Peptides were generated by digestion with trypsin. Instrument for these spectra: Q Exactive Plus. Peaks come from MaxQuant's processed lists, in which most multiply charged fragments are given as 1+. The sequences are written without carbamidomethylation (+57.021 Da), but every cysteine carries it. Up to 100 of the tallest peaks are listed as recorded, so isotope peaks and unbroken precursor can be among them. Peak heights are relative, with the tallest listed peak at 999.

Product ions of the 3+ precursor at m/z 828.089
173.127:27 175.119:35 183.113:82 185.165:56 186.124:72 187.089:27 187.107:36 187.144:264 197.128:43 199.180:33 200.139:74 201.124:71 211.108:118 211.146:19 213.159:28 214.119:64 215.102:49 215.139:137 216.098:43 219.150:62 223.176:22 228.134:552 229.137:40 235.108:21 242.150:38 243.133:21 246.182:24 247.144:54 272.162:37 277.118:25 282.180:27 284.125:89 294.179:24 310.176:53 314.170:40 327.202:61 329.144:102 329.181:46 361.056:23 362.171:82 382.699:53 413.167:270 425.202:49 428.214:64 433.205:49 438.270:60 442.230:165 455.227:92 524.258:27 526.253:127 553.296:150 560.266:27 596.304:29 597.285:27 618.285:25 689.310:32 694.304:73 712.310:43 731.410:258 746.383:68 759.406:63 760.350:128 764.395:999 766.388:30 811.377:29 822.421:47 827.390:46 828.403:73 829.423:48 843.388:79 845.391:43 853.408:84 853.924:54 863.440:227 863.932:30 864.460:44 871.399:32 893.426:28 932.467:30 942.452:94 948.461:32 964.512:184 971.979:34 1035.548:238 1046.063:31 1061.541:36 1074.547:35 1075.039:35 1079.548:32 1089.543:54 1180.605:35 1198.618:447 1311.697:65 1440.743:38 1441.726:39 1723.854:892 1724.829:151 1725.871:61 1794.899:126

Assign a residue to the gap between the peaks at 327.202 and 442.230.
The gap is 115.028, which matches aspartate (D), residue mass 115.027.

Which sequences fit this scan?
INVDVFAPGEEIYATVPNN[Deamidated]KYK
Conf.: 85%
Alternative assignments: INVDVFAPGEEIYATVPN[Deamidated]NKYK, 10%

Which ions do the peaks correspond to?
173.127 internal-TV-CO, 183.113 internal-TV-H2O, 186.124 internal-NV-CO, 187.107 internal-VD-CO, 197.128 internal-VP, 200.139 a2+, 201.124 internal-TV, 211.108 b2-NH3+, 214.119 internal-NV, 215.102 internal-VD, 215.139 internal-EI-CO, 219.150 internal-VF-CO, 228.134 b2+, 229.137 b2+ iso1, 235.108 internal-YA, 243.133 internal-EI, 247.144 internal-VF, 272.162 internal-ATV, 284.125 internal-PGE, 310.176 y2+, 314.170 internal-VDV, 327.202 b3+, 329.144 internal-NVD, 362.171 internal-DVF, 382.699 y6++, 413.167 internal-PGEE, 425.202 b4-NH3+, 428.214 internal-NVDV, 438.270 y3+, 442.230 b4+, 455.227 internal-PNN[Deamidated]K, 526.253 internal-PGEEI, 553.296 y4+, 618.285 internal-PNN[Deamidated]KY, 689.310 internal-PGEEIY, 731.410 a7+, 759.406 b7+, 764.395 y6+, 822.421 precursor-NH3+++, 853.924 y15-NH3++, 964.512 y8+, 1035.548 y9+, 1180.605 y10-H2O+, 1198.618 y10+, 1311.697 y11+, 1440.743 y12+, 1723.854 y15+, 1794.899 y16+

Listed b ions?
b2, b3, b4 and b7.

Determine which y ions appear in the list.
y2, y3, y4, y6, y8, y9, y10, y11, y12, y15 and y16.

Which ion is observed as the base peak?
m/z 764.395 represents y6+, namely the last 6 residues (PNNKYK), charge 1+.